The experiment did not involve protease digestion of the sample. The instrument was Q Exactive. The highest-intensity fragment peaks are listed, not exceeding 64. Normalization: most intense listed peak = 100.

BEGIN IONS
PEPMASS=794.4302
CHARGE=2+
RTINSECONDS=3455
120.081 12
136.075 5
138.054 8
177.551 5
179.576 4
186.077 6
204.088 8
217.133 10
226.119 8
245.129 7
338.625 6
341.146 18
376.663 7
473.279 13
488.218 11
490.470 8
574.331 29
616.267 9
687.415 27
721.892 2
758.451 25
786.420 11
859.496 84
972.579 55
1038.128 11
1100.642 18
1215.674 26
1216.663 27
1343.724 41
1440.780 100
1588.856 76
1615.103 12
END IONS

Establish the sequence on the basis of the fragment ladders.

The precursor ion (m/z 794.4302, charge 2+) has a neutral mass of 1586.846 Da.

The y-ion series, read from the C-terminus, with a start of 19.018 (water plus a proton):
y ion 473.279: +454.261 = residues left unassigned
y ion 574.331: +101.052 = T
y ion 687.415: +113.084 = L/I
y ion 758.451: +71.036 = A
y ion 859.496: +101.045 = T
y ion 972.579: +113.083 = L/I
y ion 1100.642: +128.063 = Q
y ion 1215.674: +115.032 = D
y ion 1343.724: +128.050 = Q
y ion 1440.780: +97.056 = P
What is left from the last y ion to MH+: 147.07 = F

From a start of one proton (1.007), the b ions read from the N-terminal end:
b2 245.129: +244.122 = a gap that fits F + P, or L/I + M (order open)
b4 488.218: +243.089 = a gap that fits D + Q, or E + N, or G + W (order open)
b5 616.267: +128.049 = Q

These steps get as far as FPQDQLTALT<454.261>, leaving the gaps open. L = Leu or Ile.

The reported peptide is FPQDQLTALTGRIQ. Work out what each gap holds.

The gap of 454.261 is GRIQ, calculated 454.265.
Whole peptide: calculated 1586.842 Da, measured 1586.846.

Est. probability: 99%
Fragment ions:
y13 1440.78
y8 859.50
y9 972.58
y12 1343.72
y5 574.33
y6 687.42
y11 1215.67
y7 758.45
int. PQD 341.15
y10 1100.64
y4 473.28
immonium F 120.08
b4 488.22
a2 217.13
b5 616.27
int. PQ 226.12
b2 245.13